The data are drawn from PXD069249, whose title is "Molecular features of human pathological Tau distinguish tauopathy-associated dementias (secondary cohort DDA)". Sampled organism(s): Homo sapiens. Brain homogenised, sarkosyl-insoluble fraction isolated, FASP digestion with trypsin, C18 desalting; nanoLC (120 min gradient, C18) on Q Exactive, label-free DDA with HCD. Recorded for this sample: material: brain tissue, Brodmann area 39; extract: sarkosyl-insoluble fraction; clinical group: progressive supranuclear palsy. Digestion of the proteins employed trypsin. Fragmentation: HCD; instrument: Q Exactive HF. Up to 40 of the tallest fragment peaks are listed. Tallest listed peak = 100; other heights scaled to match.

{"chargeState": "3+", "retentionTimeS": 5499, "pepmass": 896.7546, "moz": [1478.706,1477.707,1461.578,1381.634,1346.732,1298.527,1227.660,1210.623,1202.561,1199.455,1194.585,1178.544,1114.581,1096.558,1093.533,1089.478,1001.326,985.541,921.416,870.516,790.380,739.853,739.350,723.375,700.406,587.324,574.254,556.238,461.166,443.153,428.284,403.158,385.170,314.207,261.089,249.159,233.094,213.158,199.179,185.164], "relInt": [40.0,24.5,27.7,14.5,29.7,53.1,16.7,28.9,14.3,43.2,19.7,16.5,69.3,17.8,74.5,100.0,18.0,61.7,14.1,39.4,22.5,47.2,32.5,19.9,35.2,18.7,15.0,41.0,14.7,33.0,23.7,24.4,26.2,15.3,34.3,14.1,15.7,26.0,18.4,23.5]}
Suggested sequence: VVNDDCTHEADVYIEN(deam)GIIQQVGR
Confidence in the match: strong
Mods: deamidation on N16
Chemical formula: C113H178N32O42S
Precursor error: -2.9 ppm
Explained intensity: 34%
Bonds covered: 8 of 23
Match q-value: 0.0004
Source protein: Dihydropyrimidinase-related protein 5 (DPYSL5, Q9BPU6)
Location: 17-40
Stretches of unproven order: V1-D11, G17-I18, Q20-R24
Annotation: {"y5": 587.324, "y6": 700.406, "y8": 870.516, "y9": 985.541, "y10-18": 1096.558, "y10": 1114.581, "b11": 1199.455, "y11-17": 1210.623, "y11": 1227.660, "b12": 1298.527, "b13": 1461.578}